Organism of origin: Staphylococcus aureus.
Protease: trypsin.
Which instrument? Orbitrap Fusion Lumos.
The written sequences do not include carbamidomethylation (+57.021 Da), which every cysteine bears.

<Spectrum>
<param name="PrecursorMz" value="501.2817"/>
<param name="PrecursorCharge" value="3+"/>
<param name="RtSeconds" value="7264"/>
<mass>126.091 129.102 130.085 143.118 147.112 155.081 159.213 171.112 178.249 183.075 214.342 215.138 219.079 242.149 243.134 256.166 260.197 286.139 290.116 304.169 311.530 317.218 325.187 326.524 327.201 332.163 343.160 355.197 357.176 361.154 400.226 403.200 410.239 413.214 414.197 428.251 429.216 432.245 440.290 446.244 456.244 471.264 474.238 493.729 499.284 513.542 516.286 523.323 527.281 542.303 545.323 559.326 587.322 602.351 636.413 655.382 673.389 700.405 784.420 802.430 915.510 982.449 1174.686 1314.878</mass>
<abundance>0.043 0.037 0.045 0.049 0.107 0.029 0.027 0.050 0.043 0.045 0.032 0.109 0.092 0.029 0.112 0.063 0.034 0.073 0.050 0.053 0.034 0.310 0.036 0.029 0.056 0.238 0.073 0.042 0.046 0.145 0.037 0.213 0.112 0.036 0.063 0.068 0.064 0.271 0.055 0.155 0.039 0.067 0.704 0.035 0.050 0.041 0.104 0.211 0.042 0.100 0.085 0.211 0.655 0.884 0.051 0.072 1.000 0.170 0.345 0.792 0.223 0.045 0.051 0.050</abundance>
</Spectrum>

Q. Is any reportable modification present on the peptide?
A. Yes (oxidation on M1).

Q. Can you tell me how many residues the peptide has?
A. Residues: 15.

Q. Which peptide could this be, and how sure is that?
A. M[Oxidation]ALAAILEAGLDGIK
Confidence: 0.99
Other contenders: none close

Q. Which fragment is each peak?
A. y1-H2O = 129.102, y1-NH3 = 130.085, GL-CO internal = 143.118, y1 = 147.112, b2-CH4SO = 155.081, GL internal = 171.112, LE-CO internal = 215.138, b2 = 219.079, AGL internal = 242.149, LE internal = 243.134, ALA internal = 256.166, y2 = 260.197, GLD internal = 286.139, a3 = 304.169, y3 = 317.218, ALAA internal = 327.201, b3 = 332.163, GLDG internal = 343.160, AGLD internal = 357.176, b4 = 403.200, b5-CH4SO = 410.239, y4 = 432.245, a5 = 446.244, b5 = 474.238, b6-CH4SO = 523.323, a6 = 559.326, b6 = 587.322, y6 = 602.351, y7-H2O = 655.382, y7 = 673.389, b7 = 700.405, y8-H2O = 784.420, y8 = 802.430, y9 = 915.510